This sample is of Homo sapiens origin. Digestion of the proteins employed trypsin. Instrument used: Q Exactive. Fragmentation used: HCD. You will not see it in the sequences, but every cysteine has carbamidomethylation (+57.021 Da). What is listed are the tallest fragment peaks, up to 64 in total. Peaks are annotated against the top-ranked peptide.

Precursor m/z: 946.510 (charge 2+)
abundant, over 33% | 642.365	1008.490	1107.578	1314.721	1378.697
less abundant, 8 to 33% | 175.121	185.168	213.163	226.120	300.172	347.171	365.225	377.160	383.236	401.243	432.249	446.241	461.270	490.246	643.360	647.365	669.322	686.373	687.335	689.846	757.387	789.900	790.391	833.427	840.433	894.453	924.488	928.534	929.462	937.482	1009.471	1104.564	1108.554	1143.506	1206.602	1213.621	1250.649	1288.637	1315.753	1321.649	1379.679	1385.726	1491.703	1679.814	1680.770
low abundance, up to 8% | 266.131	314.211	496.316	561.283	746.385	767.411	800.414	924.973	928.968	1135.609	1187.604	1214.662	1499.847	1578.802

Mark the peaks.
y6: 642.365
y13: 1378.697
y10: 1107.578
y9: 1008.490
b12: 1250.649
y16^2+: 840.433
p-H2O^2+: 937.482
b2: 213.163
b4-H2O: 383.236
y1: 175.121
y8: 894.453
a2: 185.168
y11: 1206.602
y3: 347.171
y7: 757.387
y15^2+: 789.900
y13^2+: 689.846
y16: 1679.814
y4: 446.241
y12: 1321.649
b4: 401.243
b7: 686.373
b3: 314.211
y14^2+: 746.385
y15: 1578.802
b5-H2O: 496.316
b11: 1135.609

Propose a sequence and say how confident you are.
LVTSIGDVVNHDPVVGDR
Estimated confidence: confident, 99%